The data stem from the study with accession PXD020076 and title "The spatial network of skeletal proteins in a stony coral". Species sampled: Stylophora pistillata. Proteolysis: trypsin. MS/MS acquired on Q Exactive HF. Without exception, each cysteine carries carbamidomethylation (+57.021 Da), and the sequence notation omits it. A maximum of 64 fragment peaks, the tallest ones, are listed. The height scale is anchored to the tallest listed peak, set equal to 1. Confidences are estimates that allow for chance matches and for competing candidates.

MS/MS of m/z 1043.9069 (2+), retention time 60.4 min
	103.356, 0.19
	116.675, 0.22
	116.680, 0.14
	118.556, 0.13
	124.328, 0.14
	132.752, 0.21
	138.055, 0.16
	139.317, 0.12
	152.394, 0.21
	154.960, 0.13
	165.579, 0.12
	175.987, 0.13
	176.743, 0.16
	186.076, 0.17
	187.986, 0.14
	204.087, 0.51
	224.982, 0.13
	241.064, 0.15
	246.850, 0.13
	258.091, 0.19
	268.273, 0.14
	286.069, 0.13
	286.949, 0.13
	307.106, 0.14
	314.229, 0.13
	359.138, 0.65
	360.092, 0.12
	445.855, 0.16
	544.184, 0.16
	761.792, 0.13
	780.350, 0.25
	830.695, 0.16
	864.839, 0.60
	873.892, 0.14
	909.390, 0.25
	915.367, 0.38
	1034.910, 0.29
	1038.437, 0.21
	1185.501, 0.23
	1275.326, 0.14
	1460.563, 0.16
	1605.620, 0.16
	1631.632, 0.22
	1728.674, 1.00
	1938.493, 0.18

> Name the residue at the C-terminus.
The residue is arginine (R).

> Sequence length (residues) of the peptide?
Residues: 17.

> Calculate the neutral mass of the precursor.
Evaluating 2 × (m/z − 1.00728) gives 2085.799 Da.

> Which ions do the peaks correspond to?
y14 1728.674; b3 359.138; y14²⁺ 864.839; y15²⁺ 915.367; precursor-H2O²⁺ 1034.910; y7 909.390; y6 780.350; y9 1185.501; y13 1631.632; y8 1038.437; b2 258.091; y11 1460.563; int. PGNCD 544.184

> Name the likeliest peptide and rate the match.
CPTPGNCDFEEGTCTWR (99%)